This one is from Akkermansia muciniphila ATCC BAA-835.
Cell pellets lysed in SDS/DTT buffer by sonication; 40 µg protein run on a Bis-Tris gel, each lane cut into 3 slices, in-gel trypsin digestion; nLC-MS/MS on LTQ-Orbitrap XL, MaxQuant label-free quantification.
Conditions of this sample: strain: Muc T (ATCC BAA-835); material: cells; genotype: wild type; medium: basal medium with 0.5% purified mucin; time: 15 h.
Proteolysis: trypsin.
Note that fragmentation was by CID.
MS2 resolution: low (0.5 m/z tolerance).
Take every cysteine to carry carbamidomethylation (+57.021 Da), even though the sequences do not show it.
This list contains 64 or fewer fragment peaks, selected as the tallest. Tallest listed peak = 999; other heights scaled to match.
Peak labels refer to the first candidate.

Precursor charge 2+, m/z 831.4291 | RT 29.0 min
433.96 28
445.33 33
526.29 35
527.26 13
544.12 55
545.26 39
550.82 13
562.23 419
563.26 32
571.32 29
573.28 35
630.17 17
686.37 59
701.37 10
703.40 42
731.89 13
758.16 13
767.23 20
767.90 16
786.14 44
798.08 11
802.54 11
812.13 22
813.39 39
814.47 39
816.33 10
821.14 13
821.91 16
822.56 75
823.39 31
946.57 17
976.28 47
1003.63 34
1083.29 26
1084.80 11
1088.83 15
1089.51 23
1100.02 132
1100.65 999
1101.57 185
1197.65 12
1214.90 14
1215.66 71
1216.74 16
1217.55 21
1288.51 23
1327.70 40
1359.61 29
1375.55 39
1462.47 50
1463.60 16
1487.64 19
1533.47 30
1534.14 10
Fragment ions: 445.33 is y4, 573.28 is y5, 686.37 is y6, 1003.63 is y9, 1100.65 is y10, 1215.66 is y11, 1375.55 is y12, 562.23 is b5, 976.28 is b9, 1089.51 is b10, 1217.55 is b11, 1288.51 is b12, 1359.61 is b13, 544.12 is b5-H2O, 822.56 is precursor-H2O++, 563.26 is b5 iso1, 1101.57 is y10 iso1, 1216.74 is y11 iso1
Likeliest peptide: KASCDPGLFLQAAQR
Estimated confidence: very high, 99%
Chemical formula: C71H116N22O22S; Precursor mass error: +4.9 ppm; Source protein: Chaperone protein ClpB (clpB, B2UQD4); Species: Akkermansia muciniphila; Observed mass: 1660.844 Da